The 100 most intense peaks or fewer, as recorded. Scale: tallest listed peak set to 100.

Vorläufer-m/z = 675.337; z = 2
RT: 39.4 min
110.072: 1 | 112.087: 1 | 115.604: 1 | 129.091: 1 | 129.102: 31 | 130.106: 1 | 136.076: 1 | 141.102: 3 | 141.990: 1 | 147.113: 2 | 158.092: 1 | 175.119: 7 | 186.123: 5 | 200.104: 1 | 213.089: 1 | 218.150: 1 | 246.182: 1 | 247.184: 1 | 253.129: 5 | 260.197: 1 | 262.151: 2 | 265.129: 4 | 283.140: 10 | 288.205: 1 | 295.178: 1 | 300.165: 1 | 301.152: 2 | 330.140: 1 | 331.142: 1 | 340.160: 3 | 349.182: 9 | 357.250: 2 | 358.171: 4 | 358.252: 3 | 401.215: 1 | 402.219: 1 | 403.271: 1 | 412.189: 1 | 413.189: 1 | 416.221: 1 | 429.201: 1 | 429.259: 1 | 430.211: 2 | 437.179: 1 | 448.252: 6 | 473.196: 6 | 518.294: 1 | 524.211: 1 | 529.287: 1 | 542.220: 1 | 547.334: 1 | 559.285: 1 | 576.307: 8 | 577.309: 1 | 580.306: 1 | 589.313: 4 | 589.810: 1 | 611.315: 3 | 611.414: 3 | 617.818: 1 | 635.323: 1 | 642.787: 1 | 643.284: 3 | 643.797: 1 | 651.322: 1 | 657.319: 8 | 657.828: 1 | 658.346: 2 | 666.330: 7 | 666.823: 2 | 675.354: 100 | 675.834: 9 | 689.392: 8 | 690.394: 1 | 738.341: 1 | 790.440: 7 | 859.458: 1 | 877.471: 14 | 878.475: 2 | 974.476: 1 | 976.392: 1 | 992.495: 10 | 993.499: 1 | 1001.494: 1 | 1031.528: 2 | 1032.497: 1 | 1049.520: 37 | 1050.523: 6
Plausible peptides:
1) [Formyl]-SGKGDSTLQVSSR [fairly confident, 85%]
Modified residues: formylation on the N-terminus
Elemental formula: C53H92N18O23
Explained intensity: 44%
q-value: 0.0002
Source protein: Protein LYRIC (Mtdh, Q80WJ7)
Protein positions: 261-273
Observed mass: 1348.659 Da
Assignments:
112.087 imm(R-NH3)
158.092 y1-NH3
175.119 y1
186.123 GK internal
262.151 y2
283.140 b3-H2O
301.152 b3
340.160 b4-H2O
349.182 y3
358.171 b4
448.252 y4
473.196 b5
542.220 b6-H2O
559.285 y5-NH3
576.307 y5
577.309 y5 isotope
580.306 y11-H2O^2+
589.313 y11^2+
589.810 y11^2+ isotope
617.818 y12^2+
666.330 parent-H2O^2+
666.823 parent-NH3^2+
689.392 y6
690.394 y6 isotope
790.440 y7
859.458 y8-H2O
877.471 y8
878.475 y8 isotope
974.476 y9-H2O
992.495 y9
993.499 y9 isotope
1001.494 b10
1032.497 y10-NH3
1049.520 y10
1050.523 y10 isotope

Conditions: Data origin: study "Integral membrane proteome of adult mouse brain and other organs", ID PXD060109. Taxon: Mus musculus. The sample: genotype: wild type; material: spleen; extract: integral membrane fraction (carbonate-extracted); time: adult. The protease here was trypsin.